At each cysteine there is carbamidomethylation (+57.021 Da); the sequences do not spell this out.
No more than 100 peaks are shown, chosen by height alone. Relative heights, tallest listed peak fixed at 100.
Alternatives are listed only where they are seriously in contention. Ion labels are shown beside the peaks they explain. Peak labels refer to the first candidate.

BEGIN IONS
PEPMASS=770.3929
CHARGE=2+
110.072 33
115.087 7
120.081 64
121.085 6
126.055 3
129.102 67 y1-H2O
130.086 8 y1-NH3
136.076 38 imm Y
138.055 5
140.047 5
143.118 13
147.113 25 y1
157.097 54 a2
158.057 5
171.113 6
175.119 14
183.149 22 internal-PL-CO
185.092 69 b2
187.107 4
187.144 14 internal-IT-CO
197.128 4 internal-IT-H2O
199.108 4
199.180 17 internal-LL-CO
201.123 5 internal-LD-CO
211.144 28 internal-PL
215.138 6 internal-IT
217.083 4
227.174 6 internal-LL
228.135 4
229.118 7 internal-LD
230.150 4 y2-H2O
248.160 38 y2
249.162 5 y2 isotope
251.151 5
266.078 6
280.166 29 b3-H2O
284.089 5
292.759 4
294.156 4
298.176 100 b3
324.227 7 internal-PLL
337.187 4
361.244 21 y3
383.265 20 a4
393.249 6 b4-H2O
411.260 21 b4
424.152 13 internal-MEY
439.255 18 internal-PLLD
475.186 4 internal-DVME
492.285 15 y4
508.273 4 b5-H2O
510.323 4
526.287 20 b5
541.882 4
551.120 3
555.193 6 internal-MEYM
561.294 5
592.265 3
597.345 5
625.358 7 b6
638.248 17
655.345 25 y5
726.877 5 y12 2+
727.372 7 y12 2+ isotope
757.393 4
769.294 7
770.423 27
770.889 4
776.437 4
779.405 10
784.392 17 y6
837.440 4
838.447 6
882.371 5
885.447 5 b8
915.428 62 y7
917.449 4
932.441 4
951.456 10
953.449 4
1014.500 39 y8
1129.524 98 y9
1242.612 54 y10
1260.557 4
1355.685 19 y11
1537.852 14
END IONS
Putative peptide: SPLLDVMEYMITK [99%]
Mods: none
Molecular formula: C69H114N14O21S2
Matched intensity: 74%
Backbone bonds with an ion: 12 of 12
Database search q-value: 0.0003
Taxon: Nematostella vectensis
Observed mass: 1538.771 Da

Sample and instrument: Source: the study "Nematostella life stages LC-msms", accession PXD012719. Source species: Nematostella vectensis. Proteins were proteolysed with trypsin. Instrument for these spectra: Q Exactive. Note that fragments of known charge are reported as if singly charged.